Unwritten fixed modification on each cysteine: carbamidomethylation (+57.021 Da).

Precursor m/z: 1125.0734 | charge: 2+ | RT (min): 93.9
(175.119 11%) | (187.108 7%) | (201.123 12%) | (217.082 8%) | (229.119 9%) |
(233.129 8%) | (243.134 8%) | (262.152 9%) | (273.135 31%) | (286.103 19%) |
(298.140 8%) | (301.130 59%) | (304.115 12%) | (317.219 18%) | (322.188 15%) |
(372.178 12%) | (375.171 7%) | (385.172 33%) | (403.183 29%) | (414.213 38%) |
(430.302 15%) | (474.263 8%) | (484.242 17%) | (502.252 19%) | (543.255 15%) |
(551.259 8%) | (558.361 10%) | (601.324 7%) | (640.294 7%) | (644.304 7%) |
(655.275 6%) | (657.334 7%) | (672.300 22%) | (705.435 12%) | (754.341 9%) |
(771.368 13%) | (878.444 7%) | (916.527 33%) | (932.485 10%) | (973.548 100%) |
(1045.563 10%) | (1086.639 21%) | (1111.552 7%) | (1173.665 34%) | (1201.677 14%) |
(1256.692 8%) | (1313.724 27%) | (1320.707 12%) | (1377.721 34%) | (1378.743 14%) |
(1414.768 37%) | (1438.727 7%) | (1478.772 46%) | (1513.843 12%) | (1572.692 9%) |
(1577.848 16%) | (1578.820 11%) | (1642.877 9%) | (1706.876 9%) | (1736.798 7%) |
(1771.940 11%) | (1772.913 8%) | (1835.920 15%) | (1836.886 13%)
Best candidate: NWIEEVTGM(ox)SIGPNFQLGLK, almost certain
PTMs: oxidation on M9
Elemental formula: C101H157N25O31S
Calculated monoisotopic mass: 2248.1198 Da
Protein: Calponin-3 (CNN3, Q15417)
Protein positions: 34-53
Neutral mass: 2248.132 Da
Assigned peaks: 201.123 [int. VT], 229.119 [int. EV], 243.134 [int. IE], 273.135 [a2], 301.130 [b2], 317.219 [y3], 372.178 [int. IEE], 414.213 [b3], 430.302 [y4], 543.255 [b4], 558.361 [y5], 644.304 [a5], 655.275 [b5-NH3], 657.334 [int. PNFQLG], 672.300 [b5], 705.435 [y6], 754.341 [b6-NH3], 771.368 [b6], 916.527 [y8], 973.548 [y9], 1086.639 [y10], 1173.665 [y11], 1313.724 [y13-CH4SO], 1320.707 [y12], 1377.721 [y13], 1414.768 [y14-CH4SO], 1478.772 [y14], 1513.843 [y15-CH4SO], 1577.848 [y15], 1642.877 [y16-CH4SO], 1706.876 [y16], 1835.920 [y17]

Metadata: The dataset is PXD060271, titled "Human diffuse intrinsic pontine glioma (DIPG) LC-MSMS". The sample was prepared from Homo sapiens. Proteins were proteolysed with trypsin. Mass spectrometer: Q Exactive HF. Fragmentation method: HCD.